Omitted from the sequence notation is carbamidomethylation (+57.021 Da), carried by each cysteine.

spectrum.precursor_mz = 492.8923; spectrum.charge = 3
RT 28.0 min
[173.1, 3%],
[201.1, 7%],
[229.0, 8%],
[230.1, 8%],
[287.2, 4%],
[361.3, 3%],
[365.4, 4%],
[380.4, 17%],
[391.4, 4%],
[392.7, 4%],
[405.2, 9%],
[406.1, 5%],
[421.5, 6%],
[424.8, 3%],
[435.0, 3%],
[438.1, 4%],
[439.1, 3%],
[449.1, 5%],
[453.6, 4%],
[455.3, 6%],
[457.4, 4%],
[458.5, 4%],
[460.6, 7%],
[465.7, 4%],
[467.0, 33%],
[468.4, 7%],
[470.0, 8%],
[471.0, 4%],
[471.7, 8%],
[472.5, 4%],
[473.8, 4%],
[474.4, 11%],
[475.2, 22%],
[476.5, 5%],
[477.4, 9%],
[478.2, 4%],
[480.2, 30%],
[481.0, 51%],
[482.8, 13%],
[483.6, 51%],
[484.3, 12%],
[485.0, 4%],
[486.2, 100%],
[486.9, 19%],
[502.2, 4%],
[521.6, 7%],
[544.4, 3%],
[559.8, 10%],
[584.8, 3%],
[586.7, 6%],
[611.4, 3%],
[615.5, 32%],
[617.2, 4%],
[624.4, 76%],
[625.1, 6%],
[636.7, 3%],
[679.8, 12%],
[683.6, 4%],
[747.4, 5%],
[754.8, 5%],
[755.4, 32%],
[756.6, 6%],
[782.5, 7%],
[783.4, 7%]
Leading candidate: TQEDEDSQLFHK 98%
PTMs: none; Calculated mass: 1475.6529 Da; Cleavages seen: 5 of 11; Source protein: Oxygen-dependent coproporphyrinogen-III oxidase (hemF, Q1MDJ5); Residues: 159-170; Observed mass: 1475.655 Da
What each peak is: 380.4 -> y6++; 467.0 -> b8++; 474.4 -> b4; 486.9 -> precursor-H2O+++; 544.4 -> y4; 559.8 -> y9++; 624.4 -> y10++; 679.8 -> y11-NH3++ or y11-H2O++

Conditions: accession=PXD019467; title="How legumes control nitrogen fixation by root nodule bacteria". Derived from Rhizobium johnstonii 3841. Experimental condition: strain: 3841; material: bacterial cells (nodule bacteroids mixed with free-living cells); mix: unlabelled pea nodule bacteroids vs 15N-labelled free-living cells (AMS with succinate). Peptides were generated by digestion with trypsin. Data were collected with CID fragmentation on LTQ Orbitrap. MS2 resolution: low (0.5 m/z tolerance).